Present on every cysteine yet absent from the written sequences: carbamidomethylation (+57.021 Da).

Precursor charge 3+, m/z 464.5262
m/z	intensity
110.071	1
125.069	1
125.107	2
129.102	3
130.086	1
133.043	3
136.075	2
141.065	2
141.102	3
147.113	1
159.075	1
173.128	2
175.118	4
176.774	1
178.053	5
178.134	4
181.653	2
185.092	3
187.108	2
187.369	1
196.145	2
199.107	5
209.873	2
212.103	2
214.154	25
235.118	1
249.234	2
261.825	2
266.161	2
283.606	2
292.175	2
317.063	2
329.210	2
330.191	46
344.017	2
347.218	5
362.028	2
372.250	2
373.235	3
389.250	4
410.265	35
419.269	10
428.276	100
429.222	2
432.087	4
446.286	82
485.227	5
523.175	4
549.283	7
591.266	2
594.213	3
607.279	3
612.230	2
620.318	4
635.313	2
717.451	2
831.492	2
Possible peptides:
- EGHCGACACTLR [90%]
PTMs: only the fixed ones
Chemical formula: C52H86N20O19S3
Theoretical neutral mass: 1390.5540 Da
Explained intensity: 8%
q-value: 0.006
Protein: 3-ketosteroid-9-alpha-monooxygenase, ferredoxin reductase component (hmp, P9WJ93)
Position in protein: 307-318
Precursor neutral mass: 1390.557 Da
Annotation: {"imm. H": 110.071, "imm. C(cam)": 133.043, "a2": 159.075, "y1": 175.118, "y3": 389.250, "b5-18": 523.175, "y4": 549.283, "b6-18": 594.213, "b6": 612.230, "y5": 620.318}

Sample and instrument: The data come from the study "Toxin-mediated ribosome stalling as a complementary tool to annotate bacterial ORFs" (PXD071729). The sample derives from Mycobacterium tuberculosis H37Rv. Enzyme: trypsin. Which instrument? Orbitrap Eclipse.